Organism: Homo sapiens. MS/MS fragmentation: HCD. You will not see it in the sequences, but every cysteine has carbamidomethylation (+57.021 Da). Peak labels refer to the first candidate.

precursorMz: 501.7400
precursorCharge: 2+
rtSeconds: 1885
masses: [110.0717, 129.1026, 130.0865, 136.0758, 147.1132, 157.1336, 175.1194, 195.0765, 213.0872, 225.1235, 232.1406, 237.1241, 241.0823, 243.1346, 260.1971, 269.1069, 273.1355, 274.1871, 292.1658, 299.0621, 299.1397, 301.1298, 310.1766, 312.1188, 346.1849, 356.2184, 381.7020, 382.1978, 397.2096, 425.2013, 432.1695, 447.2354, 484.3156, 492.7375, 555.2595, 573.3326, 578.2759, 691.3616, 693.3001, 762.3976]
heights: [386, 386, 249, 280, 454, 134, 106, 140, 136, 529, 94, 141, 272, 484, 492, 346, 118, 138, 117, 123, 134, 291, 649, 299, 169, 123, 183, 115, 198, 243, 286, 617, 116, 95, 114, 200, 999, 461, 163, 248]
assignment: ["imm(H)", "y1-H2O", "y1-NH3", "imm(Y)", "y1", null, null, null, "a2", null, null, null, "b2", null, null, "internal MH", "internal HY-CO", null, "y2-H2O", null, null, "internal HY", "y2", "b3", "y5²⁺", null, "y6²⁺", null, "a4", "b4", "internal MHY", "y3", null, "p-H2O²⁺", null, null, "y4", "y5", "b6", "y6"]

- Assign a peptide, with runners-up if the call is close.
  1) [Gln->pyro-Glu]-QEALMHYK (near certain, 99%)